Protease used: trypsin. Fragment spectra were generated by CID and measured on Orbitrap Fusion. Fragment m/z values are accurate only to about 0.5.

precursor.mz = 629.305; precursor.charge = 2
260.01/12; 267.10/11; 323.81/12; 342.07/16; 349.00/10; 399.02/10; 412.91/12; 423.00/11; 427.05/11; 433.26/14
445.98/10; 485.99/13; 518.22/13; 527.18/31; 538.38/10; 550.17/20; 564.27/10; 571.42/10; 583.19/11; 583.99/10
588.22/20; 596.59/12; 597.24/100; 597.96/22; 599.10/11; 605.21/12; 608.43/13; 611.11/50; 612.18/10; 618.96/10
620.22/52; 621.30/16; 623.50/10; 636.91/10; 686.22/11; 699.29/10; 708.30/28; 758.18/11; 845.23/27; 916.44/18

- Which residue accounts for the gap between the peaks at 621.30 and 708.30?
  The interval measures 87.00 and matches serine (S), residue mass 87.03.

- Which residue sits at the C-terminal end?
  Lysine (K).

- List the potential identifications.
  M[Oxidation]GHAHSGMGK[TMT6plex]
Estimated confidence: 99%

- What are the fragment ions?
  342.07 b3; 433.26 y2; 527.18 y8 2+; 550.17 b5; 564.27 y3; 620.22 precursor-H2O 2+; 621.30 y4; 708.30 y5; 916.44 y7

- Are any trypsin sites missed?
  None were missed.

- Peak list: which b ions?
  b3 and b5.

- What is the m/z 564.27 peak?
  m/z 564.27 is labelled y3, which refers to the last 3 residues (MGK), charge 1+.

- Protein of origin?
  Synapsin-1 (SYN1, P17600), residues 270 to 279.